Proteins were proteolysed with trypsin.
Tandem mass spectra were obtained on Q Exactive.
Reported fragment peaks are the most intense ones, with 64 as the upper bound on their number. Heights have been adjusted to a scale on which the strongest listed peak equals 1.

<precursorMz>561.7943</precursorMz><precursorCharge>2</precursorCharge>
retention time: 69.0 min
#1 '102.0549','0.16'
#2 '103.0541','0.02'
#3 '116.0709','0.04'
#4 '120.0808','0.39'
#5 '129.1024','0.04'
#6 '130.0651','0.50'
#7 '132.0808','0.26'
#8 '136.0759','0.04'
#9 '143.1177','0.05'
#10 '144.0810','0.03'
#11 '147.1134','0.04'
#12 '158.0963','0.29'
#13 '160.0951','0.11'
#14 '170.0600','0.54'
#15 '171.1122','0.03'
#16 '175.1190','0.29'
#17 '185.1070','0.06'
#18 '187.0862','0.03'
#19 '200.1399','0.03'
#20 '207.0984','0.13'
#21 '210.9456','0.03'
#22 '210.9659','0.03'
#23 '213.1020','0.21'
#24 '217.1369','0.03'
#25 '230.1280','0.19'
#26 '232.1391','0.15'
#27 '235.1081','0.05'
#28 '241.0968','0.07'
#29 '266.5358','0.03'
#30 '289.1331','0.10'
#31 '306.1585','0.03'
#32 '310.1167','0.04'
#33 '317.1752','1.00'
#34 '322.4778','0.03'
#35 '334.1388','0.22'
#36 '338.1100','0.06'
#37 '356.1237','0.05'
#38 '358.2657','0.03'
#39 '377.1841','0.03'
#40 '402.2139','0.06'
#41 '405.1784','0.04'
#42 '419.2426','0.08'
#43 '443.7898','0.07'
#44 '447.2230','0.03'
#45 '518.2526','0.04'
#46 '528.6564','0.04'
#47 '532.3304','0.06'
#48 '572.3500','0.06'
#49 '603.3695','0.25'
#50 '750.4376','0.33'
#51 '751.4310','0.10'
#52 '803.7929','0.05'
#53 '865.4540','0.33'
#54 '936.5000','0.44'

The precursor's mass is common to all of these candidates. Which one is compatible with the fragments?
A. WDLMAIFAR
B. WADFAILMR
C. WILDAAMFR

Select B (WADFAILMR). Matched b and y ion counts: 2 for A, 8 for B and 2 for C.

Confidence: 99%
Identified fragments: imm F (120.0808) | y1 (175.1190) | a2 (230.1280) | y2-NH3 (289.1331) | y2 (306.1585) | int. ADF (334.1388) | y3-NH3 (402.2139) | int. ADFA (405.1784) | y3 (419.2426) | int. DFAI (447.2230) | y4 (532.3304) | y5 (603.3695) | y6 (750.4376) | y7 (865.4540) | y8 (936.5000)